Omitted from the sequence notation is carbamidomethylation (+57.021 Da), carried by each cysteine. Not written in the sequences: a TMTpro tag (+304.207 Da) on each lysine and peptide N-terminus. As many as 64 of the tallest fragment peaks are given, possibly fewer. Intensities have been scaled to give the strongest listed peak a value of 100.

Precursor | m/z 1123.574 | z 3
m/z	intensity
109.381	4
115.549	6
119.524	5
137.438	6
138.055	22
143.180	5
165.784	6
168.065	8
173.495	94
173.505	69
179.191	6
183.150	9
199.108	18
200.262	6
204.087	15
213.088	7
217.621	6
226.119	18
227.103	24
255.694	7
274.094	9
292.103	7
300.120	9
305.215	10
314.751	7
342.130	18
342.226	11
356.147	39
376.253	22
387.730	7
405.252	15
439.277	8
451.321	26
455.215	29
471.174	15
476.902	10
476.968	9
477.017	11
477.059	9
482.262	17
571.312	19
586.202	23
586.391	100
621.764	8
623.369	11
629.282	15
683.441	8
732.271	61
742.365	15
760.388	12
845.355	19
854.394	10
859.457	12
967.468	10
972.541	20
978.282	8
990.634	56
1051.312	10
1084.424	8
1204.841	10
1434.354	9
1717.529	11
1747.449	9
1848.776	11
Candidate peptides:
1) APLPPPLPEEVIPQPDSSLEILPEDEDGA [0.60]
Neutral mass: 3367.700 Da
Labelled peaks: b(3) = 586.391, y(7) = 732.271, b(7) = 990.634, internal-PEE = 356.147, internal-PEEV = 455.215, internal-PEDED = 586.202, b(1) = 376.253, y(8) = 845.355, internal-PED = 342.130, internal-PLPP = 405.252, internal-PEDE = 471.174, internal-PDSSLE = 629.282, tag ion = 305.215, internal-PDS = 300.120, b(4) = 683.441

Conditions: Sample source (organism): Mus musculus. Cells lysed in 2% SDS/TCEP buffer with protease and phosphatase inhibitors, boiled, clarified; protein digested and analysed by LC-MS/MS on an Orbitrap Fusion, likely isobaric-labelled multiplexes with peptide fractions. enzyme=trypsin. Spectra were acquired by HCD fragmentation; the instrument was Orbitrap Fusion.